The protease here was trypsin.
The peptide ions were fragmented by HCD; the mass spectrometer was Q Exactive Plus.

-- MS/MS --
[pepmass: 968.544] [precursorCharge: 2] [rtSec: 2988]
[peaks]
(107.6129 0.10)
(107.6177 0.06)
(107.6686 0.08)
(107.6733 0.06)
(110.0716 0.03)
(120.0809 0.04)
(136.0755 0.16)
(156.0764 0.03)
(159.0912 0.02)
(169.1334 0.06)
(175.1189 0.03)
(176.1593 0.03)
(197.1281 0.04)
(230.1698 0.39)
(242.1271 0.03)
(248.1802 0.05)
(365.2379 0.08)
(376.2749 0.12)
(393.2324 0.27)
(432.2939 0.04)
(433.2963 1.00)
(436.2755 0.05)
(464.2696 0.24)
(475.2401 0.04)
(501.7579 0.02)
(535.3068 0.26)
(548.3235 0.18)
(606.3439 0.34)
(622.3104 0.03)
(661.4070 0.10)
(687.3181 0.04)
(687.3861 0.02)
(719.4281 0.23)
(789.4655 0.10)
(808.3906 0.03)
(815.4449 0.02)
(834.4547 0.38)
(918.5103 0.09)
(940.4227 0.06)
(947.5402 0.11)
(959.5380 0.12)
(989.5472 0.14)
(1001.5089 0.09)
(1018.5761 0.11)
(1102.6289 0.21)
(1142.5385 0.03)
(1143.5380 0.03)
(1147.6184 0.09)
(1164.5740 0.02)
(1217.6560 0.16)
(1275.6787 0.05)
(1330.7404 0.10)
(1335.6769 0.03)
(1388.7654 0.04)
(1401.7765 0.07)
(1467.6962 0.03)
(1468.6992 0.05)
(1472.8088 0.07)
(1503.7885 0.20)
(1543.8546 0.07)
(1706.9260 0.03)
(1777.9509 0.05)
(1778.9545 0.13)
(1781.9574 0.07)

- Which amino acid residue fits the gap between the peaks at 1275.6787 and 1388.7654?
  Peak-to-peak difference 113.0867; matches leucine or isoleucine (L/I), residue mass 113.0841.

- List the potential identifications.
  [TMT6plex]-YAAAIDLAEQIDGK[TMT6plex]
P(correct): 99%

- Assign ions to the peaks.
  136.0755 -> imm(Y), 230.1698 -> intact tag, 365.2379 -> a1, 376.2749 -> y1, 393.2324 -> b1, 433.2963 -> y2, 436.2755 -> a2, 464.2696 -> b2, 535.3068 -> b3, 548.3235 -> y3, 606.3439 -> b4, 661.4070 -> y4, 719.4281 -> b5, 789.4655 -> y5, 834.4547 -> b6, 918.5103 -> y6, 947.5402 -> b7, 959.5380 -> precursor-H2O(2+), 989.5472 -> y7, 1018.5761 -> b8, 1102.6289 -> y8, 1147.6184 -> b9, 1217.6560 -> y9, 1275.6787 -> b10, 1330.7404 -> y10, 1388.7654 -> b11, 1401.7765 -> y11, 1472.8088 -> y12, 1503.7885 -> b12, 1543.8546 -> y13

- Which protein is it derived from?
  Uncharacterized protein (DQK91_16265, A0A6P1ZH86), residues 212 to 225; it is shared, with other genes numbering 1.

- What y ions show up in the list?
  y1, y2, y3, y4, y5, y6, y7, y8, y9, y10, y11, y12 and y13.

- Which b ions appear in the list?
  b1, b2, b3, b4, b5, b6, b7, b8, b9, b10, b11 and b12.

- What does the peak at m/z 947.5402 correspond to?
  The ion b7 accounts for m/z 947.5402: the first 7 residues (YAAAIDL), charge 1+.